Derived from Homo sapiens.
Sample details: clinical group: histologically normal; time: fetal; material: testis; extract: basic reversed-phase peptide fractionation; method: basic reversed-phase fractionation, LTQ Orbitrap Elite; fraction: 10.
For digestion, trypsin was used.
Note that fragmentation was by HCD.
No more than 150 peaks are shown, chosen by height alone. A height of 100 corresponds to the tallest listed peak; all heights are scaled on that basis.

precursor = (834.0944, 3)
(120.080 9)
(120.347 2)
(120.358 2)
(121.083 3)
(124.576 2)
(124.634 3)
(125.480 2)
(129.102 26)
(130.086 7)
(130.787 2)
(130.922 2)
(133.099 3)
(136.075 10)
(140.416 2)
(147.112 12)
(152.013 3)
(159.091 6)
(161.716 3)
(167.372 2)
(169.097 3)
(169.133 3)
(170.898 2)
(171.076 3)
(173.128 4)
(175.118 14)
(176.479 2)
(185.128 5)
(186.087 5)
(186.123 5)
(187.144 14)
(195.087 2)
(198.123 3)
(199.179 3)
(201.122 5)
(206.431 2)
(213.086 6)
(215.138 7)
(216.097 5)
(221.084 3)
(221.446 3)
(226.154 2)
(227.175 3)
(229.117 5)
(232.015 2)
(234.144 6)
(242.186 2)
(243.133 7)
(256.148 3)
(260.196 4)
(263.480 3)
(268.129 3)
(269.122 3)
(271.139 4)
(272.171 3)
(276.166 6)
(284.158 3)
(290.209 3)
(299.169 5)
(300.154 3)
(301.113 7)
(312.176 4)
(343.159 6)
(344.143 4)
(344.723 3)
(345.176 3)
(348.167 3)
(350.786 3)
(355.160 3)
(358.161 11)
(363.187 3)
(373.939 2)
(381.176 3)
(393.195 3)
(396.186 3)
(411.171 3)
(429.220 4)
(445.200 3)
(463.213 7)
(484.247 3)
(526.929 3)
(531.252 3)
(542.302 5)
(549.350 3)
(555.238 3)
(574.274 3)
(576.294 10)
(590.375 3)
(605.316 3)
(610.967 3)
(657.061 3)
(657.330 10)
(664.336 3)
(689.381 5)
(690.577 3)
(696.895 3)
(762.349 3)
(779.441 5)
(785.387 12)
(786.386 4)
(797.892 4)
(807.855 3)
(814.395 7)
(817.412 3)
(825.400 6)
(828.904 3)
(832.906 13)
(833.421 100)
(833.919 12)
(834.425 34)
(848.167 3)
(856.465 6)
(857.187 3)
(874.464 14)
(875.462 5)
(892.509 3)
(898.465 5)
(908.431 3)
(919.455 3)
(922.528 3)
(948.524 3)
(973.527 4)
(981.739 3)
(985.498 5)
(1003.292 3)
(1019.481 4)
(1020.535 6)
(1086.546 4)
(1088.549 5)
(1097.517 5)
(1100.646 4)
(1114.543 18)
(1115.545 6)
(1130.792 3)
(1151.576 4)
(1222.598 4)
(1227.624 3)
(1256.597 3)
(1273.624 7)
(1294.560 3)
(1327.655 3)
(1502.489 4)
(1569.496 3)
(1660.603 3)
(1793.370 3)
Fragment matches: y1 at 147.112; y2 at 234.144; y4 at 463.213; y5 at 576.294; y6 at 689.381; y8 at 874.464; y9 at 973.527; y10 at 1088.549; y12 at 1273.624; b3 at 429.220; b4 at 542.302; b5 at 657.330; b6 at 785.387; b6++ at 393.195; b7 at 898.465; b8 at 985.498; b9 at 1114.543; b10 at 1227.624; y1-H2O at 129.102; y1-NH3 at 130.086; y4-H2O at 445.200; y12-NH3 at 1256.597; b8-H2O++ at 484.247; b9-NH3 at 1097.517; b10-H2O++ at 605.316; a9 at 1086.546; int IGQ at 299.169; int EIG at 300.154; int GQD at 301.113; int QDV at 343.159; b6 13C at 786.386; y8 13C at 875.462; b9 13C at 1115.545
Proposed peptides:
1. [Carbamyl]-RQTLDQLSEIGQDVGQLLDNSK, 0.99
Elemental formula: C103H174N32O40
Theoretical neutral mass: 2499.2565 Da
Error: +1.9 ppm
Cleavages seen: 16 of 21
Precursor neutral mass: 2499.261 Da